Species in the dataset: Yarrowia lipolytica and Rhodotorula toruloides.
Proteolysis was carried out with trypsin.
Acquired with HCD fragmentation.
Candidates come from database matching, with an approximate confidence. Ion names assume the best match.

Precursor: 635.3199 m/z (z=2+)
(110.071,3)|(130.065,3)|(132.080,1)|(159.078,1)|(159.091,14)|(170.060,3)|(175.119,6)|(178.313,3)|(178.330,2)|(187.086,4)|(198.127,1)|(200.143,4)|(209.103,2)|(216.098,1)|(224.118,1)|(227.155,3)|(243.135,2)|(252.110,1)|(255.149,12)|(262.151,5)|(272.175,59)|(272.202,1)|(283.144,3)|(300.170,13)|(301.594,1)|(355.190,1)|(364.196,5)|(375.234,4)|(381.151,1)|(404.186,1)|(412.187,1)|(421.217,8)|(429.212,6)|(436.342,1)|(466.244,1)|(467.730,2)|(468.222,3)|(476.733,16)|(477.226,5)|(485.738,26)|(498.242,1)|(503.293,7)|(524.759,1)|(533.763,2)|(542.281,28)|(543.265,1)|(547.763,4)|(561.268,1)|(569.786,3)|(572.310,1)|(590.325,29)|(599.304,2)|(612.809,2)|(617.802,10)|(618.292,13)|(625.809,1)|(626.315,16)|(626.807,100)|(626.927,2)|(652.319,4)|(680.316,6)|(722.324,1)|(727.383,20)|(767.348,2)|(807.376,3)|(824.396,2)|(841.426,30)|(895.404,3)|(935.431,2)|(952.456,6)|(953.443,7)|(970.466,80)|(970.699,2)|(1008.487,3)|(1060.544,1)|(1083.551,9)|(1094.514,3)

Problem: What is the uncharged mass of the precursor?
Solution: 1268.625 Da, found by subtracting 1.00728 from the m/z and multiplying the difference by 2.

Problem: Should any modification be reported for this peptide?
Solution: None.

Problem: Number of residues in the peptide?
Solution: 10 residues long.

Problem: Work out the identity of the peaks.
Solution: 175.119: y1, 262.151: y2, 375.234: y3, 503.293: y4, 590.325: y5, 727.383: y6, 364.196: y6²⁺, 841.426: y7, 421.217: y7²⁺, 970.466: y8, 485.738: y8²⁺, 1083.551: y9, 542.281: y9²⁺, 300.170: b2, 429.212: b3, 680.316: b5, 767.348: b6, 895.404: b7, 1008.487: b8, 572.310: y5-H2O, 355.190: y6-H2O²⁺, 824.396: y7-NH3, 952.456: y8-H2O, 953.443: y8-NH3, 476.733: y8-H2O²⁺, 477.226: y8-NH3²⁺, 533.763: y9-NH3²⁺, 272.175: a2, 652.319: a5, 626.315: parent-H2O²⁺, 626.807: parent-NH3²⁺, 216.098: internal SQ, 243.135: internal IE, 252.110: internal NH, 381.151: internal ENH, 110.071: immonium H, 159.091: immonium W

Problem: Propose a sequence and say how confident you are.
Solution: WIENHSQLSR
Estimated confidence: 0.99

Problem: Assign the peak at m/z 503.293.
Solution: m/z 503.293 is y4: the last 4 residues (QLSR), charge 1+.